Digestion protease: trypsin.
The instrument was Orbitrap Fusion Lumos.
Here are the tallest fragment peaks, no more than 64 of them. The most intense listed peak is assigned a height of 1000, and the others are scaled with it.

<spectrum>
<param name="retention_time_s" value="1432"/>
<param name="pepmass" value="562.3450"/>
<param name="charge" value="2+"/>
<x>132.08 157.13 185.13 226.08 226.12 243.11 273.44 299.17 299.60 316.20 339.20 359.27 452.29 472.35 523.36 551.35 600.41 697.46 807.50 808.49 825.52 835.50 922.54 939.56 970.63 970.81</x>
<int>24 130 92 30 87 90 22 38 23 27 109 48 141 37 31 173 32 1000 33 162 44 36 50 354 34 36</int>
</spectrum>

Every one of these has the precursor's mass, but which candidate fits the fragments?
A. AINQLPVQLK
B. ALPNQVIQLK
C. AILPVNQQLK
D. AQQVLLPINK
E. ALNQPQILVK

ALNQPQILVK (E). Compare the matched b and y ions: 5 for A, 3 for B, 2 for C, 1 for D and 8 for E.

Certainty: confident, 99%
Annotated peaks:
  359.27 y3
  472.35 y4
  600.41 y5
  697.46 y6
  825.52 y7
  939.56 y8
  185.13 b2
  299.17 b3
  808.49 y7-NH3
  922.54 y8-NH3
  157.13 a2
  226.12 internal QP
  243.11 internal NQ
  339.20 internal PQI
  452.29 internal PQIL
  551.35 internal PQILV